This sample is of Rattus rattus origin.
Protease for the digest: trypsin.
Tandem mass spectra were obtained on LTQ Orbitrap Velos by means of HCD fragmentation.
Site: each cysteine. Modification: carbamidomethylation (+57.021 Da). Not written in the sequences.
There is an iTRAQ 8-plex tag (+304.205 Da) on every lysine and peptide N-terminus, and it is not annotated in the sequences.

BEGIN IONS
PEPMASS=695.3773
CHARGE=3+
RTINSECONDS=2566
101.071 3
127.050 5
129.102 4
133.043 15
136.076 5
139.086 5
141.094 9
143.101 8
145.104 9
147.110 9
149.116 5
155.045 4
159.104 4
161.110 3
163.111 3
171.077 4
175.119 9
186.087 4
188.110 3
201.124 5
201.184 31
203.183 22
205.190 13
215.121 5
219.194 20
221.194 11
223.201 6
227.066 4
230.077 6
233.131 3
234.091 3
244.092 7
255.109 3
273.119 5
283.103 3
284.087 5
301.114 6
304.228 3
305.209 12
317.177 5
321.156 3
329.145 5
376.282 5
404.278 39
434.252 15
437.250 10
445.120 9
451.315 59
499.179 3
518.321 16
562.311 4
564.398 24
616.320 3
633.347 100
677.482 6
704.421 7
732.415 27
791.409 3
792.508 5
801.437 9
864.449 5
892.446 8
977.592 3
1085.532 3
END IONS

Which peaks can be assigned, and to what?
imm(Q) 101.071
imm(C(cam)) 133.043
internal GQ 186.087
internal ND 230.077
internal QD 244.092
internal TNG-H2O 255.109
internal TNG 273.119
internal GQD 301.114
tag ion 305.209
internal NDV 329.145
a1 376.282
b1 404.278
y1 451.315
b2 518.321
y2 564.398
b3-NH3 616.320
b3 633.347
y3 677.482
a4 704.421
b4 732.415
y4 792.508
a5 864.449
b5 892.446
y6 977.592

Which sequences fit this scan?
VNDVCTNGQDLIK (99%)

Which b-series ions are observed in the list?
b1, b2, b3, b4 and b5.

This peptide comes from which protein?
Spectrin alpha chain, non-erythrocytic 1 (Sptan1, P16086, Rattus norvegicus), residues 1926 to 1938 (not unique: other genes encoding it, 3).